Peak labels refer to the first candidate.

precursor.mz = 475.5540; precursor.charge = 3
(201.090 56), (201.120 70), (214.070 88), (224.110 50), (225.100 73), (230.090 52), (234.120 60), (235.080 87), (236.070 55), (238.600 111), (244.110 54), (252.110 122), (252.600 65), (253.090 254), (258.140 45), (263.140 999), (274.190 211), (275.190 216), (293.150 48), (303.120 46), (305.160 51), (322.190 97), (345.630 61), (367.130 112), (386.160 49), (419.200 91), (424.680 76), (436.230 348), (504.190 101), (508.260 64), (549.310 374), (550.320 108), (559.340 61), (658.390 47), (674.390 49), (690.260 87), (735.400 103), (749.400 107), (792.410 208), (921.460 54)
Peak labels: 225.100 is a2, 235.080 is b2-H2O, 252.110 is internal HN, 252.600 is b4++, 253.090 is b2, 305.160 is y2-NH3, 322.190 is y2, 345.630 is b6++, 367.130 is b3, 419.200 is y3-NH3, 436.230 is y3, 504.190 is b4, 549.310 is y4, 690.260 is b6, 735.400 is y5, 792.410 is y6, 921.460 is y7
Top candidate: DHNHEGWLNFR (0.99)
Mods: none
Molecular formula: C63H85N21O18
Calculated monoisotopic mass: 1423.6381 Da
Precursor error: +1.4 ppm
Bond coverage: 8 of 10
Neutral mass: 1423.640 Da

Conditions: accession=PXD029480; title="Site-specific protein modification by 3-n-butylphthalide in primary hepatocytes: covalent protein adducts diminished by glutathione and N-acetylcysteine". Origin (species): Rattus norvegicus. Digest: trypsin. The data come from Q Exactive HF-X.